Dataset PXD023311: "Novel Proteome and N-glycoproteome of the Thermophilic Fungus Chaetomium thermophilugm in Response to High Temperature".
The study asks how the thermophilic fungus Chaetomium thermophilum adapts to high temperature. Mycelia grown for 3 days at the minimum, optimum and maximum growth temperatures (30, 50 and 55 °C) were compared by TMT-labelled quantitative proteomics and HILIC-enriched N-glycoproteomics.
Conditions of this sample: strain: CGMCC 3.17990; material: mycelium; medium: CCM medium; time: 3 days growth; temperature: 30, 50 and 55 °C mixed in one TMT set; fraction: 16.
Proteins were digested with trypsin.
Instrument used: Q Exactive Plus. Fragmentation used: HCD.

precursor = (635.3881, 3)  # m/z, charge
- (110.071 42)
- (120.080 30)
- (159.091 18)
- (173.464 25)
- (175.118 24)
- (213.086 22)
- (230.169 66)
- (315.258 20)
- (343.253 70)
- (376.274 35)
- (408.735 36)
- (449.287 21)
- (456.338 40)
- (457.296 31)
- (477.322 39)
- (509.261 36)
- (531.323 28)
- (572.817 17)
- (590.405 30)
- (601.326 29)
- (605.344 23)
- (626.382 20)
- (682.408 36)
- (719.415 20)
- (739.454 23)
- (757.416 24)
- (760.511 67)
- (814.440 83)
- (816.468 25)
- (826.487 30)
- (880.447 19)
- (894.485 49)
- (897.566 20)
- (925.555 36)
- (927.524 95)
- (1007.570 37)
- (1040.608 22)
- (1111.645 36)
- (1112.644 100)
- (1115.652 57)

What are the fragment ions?
376.274 y1 +K(tmt)
477.322 y2 +T
590.405 y3 +I
760.511 y5 +GL
897.566 y6 +H
449.287 y6++
457.296 b2 +(tmt)-NL
682.408 b4 +PQ
894.485 b6 +PD
1007.570 b7 +L
572.817 b8++ +H
601.326 b9++ +G
110.071 Imm-H
230.169 whole tag

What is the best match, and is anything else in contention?
- (tmt)-NLPQPDLHGLITK(tmt) [fairly confident, 90%]
Looks chimeric with: (tmt)-LIGPESVIGR [z=2] - y1 175.118, b2 456.338, y5 531.323, b5 739.454, y7 757.416, y8 814.440, b6 826.487, b7 925.555, y9 927.524